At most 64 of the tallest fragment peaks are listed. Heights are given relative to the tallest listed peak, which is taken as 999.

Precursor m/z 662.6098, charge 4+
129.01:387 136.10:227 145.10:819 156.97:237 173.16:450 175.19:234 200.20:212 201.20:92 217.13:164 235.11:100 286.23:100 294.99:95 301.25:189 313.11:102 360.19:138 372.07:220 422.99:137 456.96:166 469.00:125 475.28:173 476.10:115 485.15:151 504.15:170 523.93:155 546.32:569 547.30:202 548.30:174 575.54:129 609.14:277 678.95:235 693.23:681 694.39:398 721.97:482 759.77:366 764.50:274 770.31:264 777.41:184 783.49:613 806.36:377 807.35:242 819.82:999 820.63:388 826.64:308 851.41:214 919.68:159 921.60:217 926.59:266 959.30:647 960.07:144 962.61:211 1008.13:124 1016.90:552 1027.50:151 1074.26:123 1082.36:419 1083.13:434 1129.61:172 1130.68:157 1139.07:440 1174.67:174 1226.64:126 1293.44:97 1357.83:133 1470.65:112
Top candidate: TAQAIMDFNKERLPLLIFANWR
Assignment confidence: firm
PTMs: none
Formula: C122H191N33O31S
Bond coverage: 14 of 21
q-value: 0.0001
Order not fixed by the main ion series: T1-A2, F8-K10, E11-L13, P14-L15, N20-W21
Fragment annotation:
y1 +R 175.19
y3 +NW 475.28
y4 +A 546.32
y5 +F 693.23
y6 +I 806.36
y7 +L 919.68
y9 +PL 1129.61
y12 2+ +ERL 764.50
y15 2+ +FNK 959.30
y16 2+ +D 1016.90
y17 2+ +M 1082.36
y17 3+ 721.97
y18 2+ +I 1139.07
y19 3+ +A 783.49
b2 +TA 173.16
b3 +Q 301.25
b4 +A 372.07
b5 +I 485.15
b16 2+ 921.60
a2 145.10
b13 2+ or y18 3+ 759.77
y4 isotope 547.30
y5 isotope 694.39
y6 isotope 807.35

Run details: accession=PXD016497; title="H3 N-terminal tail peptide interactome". Sample species: Xenopus laevis. Conditions of this sample: material: egg extract; extract: biotinylated H3.3 N-terminal tail peptide pull-down, streptavidin beads. Proteolysis was carried out with trypsin. For these measurements the instrument was Orbitrap Fusion and fragmentation was done by HCD. MS2 resolution: low (0.5 m/z tolerance).